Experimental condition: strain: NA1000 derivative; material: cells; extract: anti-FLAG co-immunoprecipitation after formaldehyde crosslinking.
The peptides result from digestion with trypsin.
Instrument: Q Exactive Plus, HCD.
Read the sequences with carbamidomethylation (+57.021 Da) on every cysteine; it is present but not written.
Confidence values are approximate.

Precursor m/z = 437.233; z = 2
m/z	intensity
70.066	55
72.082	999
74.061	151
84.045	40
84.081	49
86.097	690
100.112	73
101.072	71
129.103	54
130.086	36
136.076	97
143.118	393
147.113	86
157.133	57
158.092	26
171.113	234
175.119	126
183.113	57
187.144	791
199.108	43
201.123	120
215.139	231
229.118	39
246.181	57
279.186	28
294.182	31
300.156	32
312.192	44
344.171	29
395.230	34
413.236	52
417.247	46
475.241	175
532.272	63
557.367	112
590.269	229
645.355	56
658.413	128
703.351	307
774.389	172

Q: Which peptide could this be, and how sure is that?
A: VAIDNWR
Estimated confidence: confident

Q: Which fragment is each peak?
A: 72.08 is imm V; 86.10 is imm L/I; 143.12 is a2; 158.09 is y1-NH3; 171.11 is b2; 175.12 is y1; 201.12 is internal ID-CO; 229.12 is internal ID; 300.16 is internal AID; 344.17 is y2-NH3; 475.24 is y3; 590.27 is y4; 703.35 is y5; 774.39 is y6